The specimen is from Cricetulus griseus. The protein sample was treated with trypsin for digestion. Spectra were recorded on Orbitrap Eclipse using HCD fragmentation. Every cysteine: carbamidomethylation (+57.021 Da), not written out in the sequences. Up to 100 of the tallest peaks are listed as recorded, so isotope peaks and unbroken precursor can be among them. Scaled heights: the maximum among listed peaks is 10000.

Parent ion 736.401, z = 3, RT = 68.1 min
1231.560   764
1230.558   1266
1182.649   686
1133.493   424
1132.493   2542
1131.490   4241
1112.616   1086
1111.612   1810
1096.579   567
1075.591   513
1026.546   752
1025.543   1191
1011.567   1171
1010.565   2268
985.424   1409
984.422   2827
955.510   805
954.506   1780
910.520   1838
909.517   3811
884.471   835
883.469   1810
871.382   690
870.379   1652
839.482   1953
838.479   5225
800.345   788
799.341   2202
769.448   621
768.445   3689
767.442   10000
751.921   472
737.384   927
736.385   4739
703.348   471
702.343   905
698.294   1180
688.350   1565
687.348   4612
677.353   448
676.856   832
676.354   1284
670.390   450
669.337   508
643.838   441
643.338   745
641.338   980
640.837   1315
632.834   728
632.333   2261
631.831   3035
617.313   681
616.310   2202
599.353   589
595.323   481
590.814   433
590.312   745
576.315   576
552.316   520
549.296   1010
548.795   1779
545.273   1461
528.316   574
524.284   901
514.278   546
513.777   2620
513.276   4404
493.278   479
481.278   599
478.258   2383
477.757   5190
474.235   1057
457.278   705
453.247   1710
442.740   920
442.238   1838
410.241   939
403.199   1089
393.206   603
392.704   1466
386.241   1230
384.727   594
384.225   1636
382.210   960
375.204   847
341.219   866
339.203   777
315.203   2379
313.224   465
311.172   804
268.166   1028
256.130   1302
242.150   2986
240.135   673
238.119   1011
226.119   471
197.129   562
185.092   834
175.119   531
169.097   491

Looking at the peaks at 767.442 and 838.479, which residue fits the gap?
They sit 71.037 apart, and that matches alanine (A) (residue mass 71.037).

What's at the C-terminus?
Lysine, written K.

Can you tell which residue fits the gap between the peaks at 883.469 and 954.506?
The peaks are 71.037 apart, matching alanine (A) with residue mass 71.037.

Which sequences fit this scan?
PSAFAAAAPVAAATTAAPAAAAAPAK
Estimated probability: 0.99

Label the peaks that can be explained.
- int(AP), 169.097
- b2, 185.092
- int(PV), 197.129
- b3-H2O, 238.119
- int(AAP), 240.135
- int(VAA), 242.150
- b3, 256.130
- int(APV), 268.166
- int(AAAP), 311.172
- y3, 315.203
- int(AAPV), 339.203
- a4, 375.204
- int(PAAAA), 382.210
- y9^2, 384.225
- y9^2 13C, 384.727
- y4, 386.241
- b4, 403.199
- int(PVAAA), 410.241
- int(PAAAAA), 453.247
- y5, 457.278
- b5, 474.235
- y6, 528.316
- b6, 545.273
- y7, 599.353
- b7, 616.310
- b7 13C, 617.313
- b8-H2O, 669.337
- y8, 670.390
- b8, 687.348
- b8 13C, 688.350
- y18-H2O^2, 751.921
- y9, 767.442
- y9 13C, 768.445
- y9 13C2, 769.448
- y10, 838.479
- y10 13C, 839.482
- b10, 883.469
- b10 13C, 884.471
- y11, 909.517
- y11 13C, 910.520
- b11, 954.506
- b11 13C, 955.510
- y12, 1010.565
- y12 13C, 1011.567
- b12, 1025.543
- b12 13C, 1026.546
- b13, 1096.579
- y13, 1111.612
- y13 13C, 1112.616
- y14, 1182.649

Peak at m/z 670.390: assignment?
The peak at m/z 670.390 comes from y8, that is, the last 8 residues (AAAAAPAK), charge 1+.

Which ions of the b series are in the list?
b2, b3, b4, b5, b6, b7, b8, b10, b11, b12 and b13.

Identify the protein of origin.
Translational activator GCN1-like protein (H671_4g13390, A0A061I4X0), residues 107 to 132; the same sequence is also encoded elsewhere (other genes: 2).

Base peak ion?
For m/z 767.442, the assignment is y9: the last 9 residues (PAAAAAPAK), charge 1+.